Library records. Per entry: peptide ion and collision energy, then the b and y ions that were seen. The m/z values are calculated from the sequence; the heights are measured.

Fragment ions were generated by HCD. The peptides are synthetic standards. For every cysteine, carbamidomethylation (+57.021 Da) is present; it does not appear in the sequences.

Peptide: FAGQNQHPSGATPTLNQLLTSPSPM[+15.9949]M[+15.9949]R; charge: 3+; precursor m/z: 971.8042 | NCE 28
175.119 (23) "y1"
219.113 (32) "b2"
276.134 (9) "b3"
322.154 (21) "y2"
375.667 (89) "y6 2+"
404.193 (26) "b4"
419.183 (50) "y7 2+"
469.707 (8) "y8 2+"
518.236 (21) "b5"
526.249 (15) "y9 2+"
566.242 (148) "y4"
582.791 (11) "y10 2+"
598.776 (43) "b12 2+"
646.294 (25) "b6"
647.302 (81) "b13 2+"
653.275 (47) "y5"
697.826 (83) "b14 2+"
750.327 (1000) "y6"
754.368 (76) "b15 2+"
783.353 (180) "b7"
810.908 (11) "y14 2+"
811.390 (185) "b16 2+"
837.359 (487) "y7"
859.434 (91) "y15 2+"
875.419 (583) "b17 2+"
909.958 (85) "y16 2+"
931.961 (284) "b18 2+"
938.407 (671) "y8"
945.477 (15) "y17 2+"
988.503 (172) "b19 2+"
1017.503 (24) "y19 2+"
1024.459 (15) "b10"
1039.027 (28) "b20 2+"
1051.491 (403) "y9"
1066.030 (21) "y20 2+"
1082.543 (25) "b21 2+"
1095.497 (84) "b11"
1134.559 (13) "y21 2+"
1164.575 (151) "y10"
1196.544 (277) "b12"
1292.634 (41) "y11"
1394.645 (73) "b14"
1406.677 (40) "y12"
1507.729 (65) "b15"
1621.772 (40) "b16"
1749.830 (12) "b17"

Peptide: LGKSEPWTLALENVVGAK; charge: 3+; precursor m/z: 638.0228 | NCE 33
147.113 (126) "y1"
171.113 (38) "b2"
218.150 (43) "y2"
275.171 (437) "y3"
299.208 (56) "b3"
306.671 (14) "b6 2+"
374.240 (382) "y4"
399.711 (77) "b7 2+"
415.243 (49) "y8 2+"
450.235 (193) "b8 2+"
473.308 (89) "y5"
506.777 (84) "b9 2+"
515.282 (226) "b5"
542.295 (66) "b10 2+"
587.351 (385) "y6"
612.335 (93) "b6"
716.394 (788) "y7"
798.414 (198) "b7"
829.478 (840) "y8"
883.478 (78) "b17 2+"
899.462 (356) "b8"
900.515 (1000) "y9"
1012.546 (68) "b9"
1013.599 (338) "y10"
1083.583 (119) "b10"
1114.647 (100) "y11"

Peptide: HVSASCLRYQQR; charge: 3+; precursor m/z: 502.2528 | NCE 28
175.119 (16) "y1"
237.135 (183) "b2"
303.178 (2) "y2"
324.167 (5) "b3"
431.236 (4) "y3"
456.229 (4) "b8 2+"
482.236 (3) "b5"
512.261 (2) "y7 2+"
555.777 (9) "y8 2+"
591.296 (36) "y9 2+"
594.299 (11) "y4"
601.790 (9) "b10 2+"
634.812 (1000) "y10 2+"
642.266 (6) "b6"
665.820 (14) "b11 2+"
684.346 (396) "y11 2+"

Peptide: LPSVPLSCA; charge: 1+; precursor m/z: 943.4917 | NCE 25
211.144 (21) "b2"
250.086 (13) "y2"
298.176 (43) "b3"
337.118 (57) "y3"
397.245 (72) "b4"
450.202 (8) "y4"
494.297 (20) "b5"
547.254 (1000) "y5"
607.381 (80) "b6"
646.323 (51) "y6"
694.413 (49) "b7"
733.355 (12) "y7"
830.408 (56) "y8"
854.444 (34) "b8"

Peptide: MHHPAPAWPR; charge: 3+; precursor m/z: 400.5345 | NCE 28
175.119 (82) "y1"
203.586 (18) "b3 2+"
252.113 (71) "b4 2+"
269.107 (137) "b2"
272.172 (186) "y2"
287.631 (197) "b5 2+"
313.674 (648) "y5 2+"
336.158 (26) "b6 2+"
371.676 (26) "b7 2+"
397.719 (19) "y7 2+"
406.166 (656) "b3"
458.251 (282) "y3"
466.248 (35) "y8 2+"
503.218 (27) "b4"
529.288 (348) "y4"
534.778 (38) "y9 2+"
574.255 (210) "b5"
626.341 (1000) "y5"
697.378 (36) "y6"
742.345 (47) "b7"
794.431 (113) "y7"

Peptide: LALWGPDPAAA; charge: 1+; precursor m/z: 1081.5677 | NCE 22
298.213 (20) "b3"
329.182 (129) "y4"
484.292 (71) "b4"
541.262 (447) "y6"
598.283 (1000) "y7"
753.393 (500) "b7"
784.362 (703) "y8"
850.446 (35) "b8"
897.446 (313) "y9"
921.483 (516) "b9"
968.484 (18) "y10"
992.520 (667) "b10"

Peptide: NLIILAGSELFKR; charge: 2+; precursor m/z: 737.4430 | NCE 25
175.119 (125) "y1"
228.134 (539) "b2"
303.214 (43) "y2"
341.218 (1000) "b3"
450.282 (61) "y3"
454.302 (529) "b4"
510.795 (48) "y9 2+"
563.366 (61) "y4"
567.338 (237) "y10 2+"
567.386 (187) "b5"
623.880 (485) "y11 2+"
638.424 (139) "b6"
680.422 (58) "y12 2+"
692.409 (71) "y5"
695.445 (27) "b7"
779.441 (109) "y6"
782.477 (19) "b8"
836.462 (747) "y7"
907.500 (712) "y8"
911.520 (19) "b9"
1020.584 (714) "y9"
1024.604 (18) "b10"
1133.668 (711) "y10"
1171.672 (19) "b11"
1246.752 (168) "y11"
1299.767 (6) "b12"

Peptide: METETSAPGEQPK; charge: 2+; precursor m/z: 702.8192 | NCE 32
147.113 (22) "y1"
244.166 (194) "y2"
261.090 (393) "b2"
362.138 (130) "b3"
372.224 (73) "y3"
491.181 (29) "b4"
558.288 (57) "y5"
655.341 (1000) "y6"
726.378 (281) "y7"
813.410 (339) "y8"
914.458 (426) "y9"
1043.500 (154) "y10"
1144.548 (288) "y11"
1273.591 (30) "y12"

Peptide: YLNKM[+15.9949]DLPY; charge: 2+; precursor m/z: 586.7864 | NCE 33
182.081 (23) "y1"
277.155 (72) "b2"
279.134 (1000) "y2"
391.181 (45) "b6 2+"
447.723 (4) "b7 2+"
519.293 (21) "b4"
666.328 (18) "b5"
781.355 (136) "b6"
782.375 (44) "y6"
894.439 (137) "b7"
896.418 (37) "y7"
1009.502 (5) "y8"

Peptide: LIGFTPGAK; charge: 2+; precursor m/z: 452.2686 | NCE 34
147.113 (25) "y1"
218.150 (52) "y2"
227.175 (102) "b2"
275.171 (56) "y3"
284.197 (19) "b3"
372.224 (1000) "y4"
395.727 (4) "y8 2+"
473.272 (134) "y5"
620.340 (38) "y6"
677.362 (753) "y7"
790.446 (100) "y8"